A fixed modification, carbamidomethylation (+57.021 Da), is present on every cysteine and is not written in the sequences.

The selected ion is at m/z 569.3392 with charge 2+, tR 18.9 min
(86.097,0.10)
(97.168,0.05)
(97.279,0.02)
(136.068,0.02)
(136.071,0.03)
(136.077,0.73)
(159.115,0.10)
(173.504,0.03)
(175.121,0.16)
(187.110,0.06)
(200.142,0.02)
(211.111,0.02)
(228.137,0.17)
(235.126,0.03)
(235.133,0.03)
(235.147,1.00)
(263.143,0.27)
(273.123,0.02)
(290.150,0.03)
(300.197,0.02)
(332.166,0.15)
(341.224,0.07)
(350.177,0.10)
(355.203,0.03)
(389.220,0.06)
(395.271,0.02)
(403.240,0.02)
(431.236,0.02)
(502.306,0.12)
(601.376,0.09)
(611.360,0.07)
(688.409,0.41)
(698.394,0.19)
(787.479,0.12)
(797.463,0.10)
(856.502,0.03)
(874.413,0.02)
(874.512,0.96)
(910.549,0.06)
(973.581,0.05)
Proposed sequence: INLVSPPELR
How sure: very high
Other candidates: none
Formula: C51H88N14O15
Theoretical neutral mass: 1136.6554 Da
Error: +7.5 ppm
Intensity explained: 17%
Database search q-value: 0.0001
Observed mass: 1136.664 Da
Order not fixed by the main ion series: I1-N2, P6-L9
Identified fragments:
(86.097,0.10) L/I immonium
(97.168,0.05) ?
(97.279,0.02) ?
(136.068,0.02) ?
(136.071,0.03) ?
(136.077,0.73) ?
(159.115,0.10) ?
(173.504,0.03) ?
(175.121,0.16) y1
(187.110,0.06) ?
(200.142,0.02) a2
(211.111,0.02) b2-NH3
(228.137,0.17) b2
(235.126,0.03) ?
(235.133,0.03) ?
(235.147,1.00) ?
(263.143,0.27) ?
(273.123,0.02) ?
(290.150,0.03) ?
(300.197,0.02) ?
(332.166,0.15) ?
(341.224,0.07) b3
(350.177,0.10) ?
(355.203,0.03) ?
(389.220,0.06) ?
(395.271,0.02) ?
(403.240,0.02) ?
(431.236,0.02) ?
(502.306,0.12) ?
(601.376,0.09) ?
(611.360,0.07) y5
(688.409,0.41) ?
(698.394,0.19) y6
(787.479,0.12) ?
(797.463,0.10) y7
(856.502,0.03) ?
(874.413,0.02) ?
(874.512,0.96) ?
(910.549,0.06) y8
(973.581,0.05) ?

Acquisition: The sample was prepared from Saccharomyces cerevisiae. Sample conditions: method: nano C18 LC, Orbitrap Fusion DDA, label-free. Digestion protease: trypsin. Fragmentation used: HCD.